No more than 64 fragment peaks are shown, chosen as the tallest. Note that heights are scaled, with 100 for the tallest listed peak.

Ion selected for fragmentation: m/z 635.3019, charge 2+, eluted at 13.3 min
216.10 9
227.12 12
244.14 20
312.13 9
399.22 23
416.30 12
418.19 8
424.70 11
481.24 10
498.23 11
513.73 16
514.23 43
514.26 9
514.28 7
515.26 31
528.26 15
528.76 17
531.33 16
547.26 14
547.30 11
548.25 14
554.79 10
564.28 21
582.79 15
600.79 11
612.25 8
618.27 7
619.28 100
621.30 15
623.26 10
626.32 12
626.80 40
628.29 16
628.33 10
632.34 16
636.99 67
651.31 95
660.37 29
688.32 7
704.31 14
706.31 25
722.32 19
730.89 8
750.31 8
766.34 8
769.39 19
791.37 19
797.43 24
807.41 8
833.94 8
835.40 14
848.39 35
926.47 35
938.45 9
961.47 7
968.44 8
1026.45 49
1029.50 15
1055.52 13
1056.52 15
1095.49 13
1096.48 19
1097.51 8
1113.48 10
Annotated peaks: 227.12 (b2-NH3) | 244.14 (b2) | 513.73 (y8++) | 547.26 (y4-NH3) | 548.25 (b9++) | 564.28 (y4) | 619.28 (b5) | 651.31 (y5) | 688.32 (b6-H2O) | 706.31 (b6) | 766.34 (y6) | 1026.45 (y8) | 1095.49 (b9)
Candidates, best first:
1. SRPYDSPYER, probability 98%
Modifications: none
Molecular formula: C55H80N16O19
Precursor error: +8.4 ppm
Backbone bonds with an ion: 5 of 9
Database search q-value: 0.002
Stretches of unproven order: S1-R2, P3-Y4, P7-E9

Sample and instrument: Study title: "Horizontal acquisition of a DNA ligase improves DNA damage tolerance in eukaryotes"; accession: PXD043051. This sample is of Adineta vaga origin. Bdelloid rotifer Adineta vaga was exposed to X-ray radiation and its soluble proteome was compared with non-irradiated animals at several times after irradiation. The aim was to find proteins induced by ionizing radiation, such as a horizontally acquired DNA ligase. Experimental condition: material: whole animal soluble protein extract. The peptides come from proteins digested with trypsin. The measurements were made on timsTOF Pro.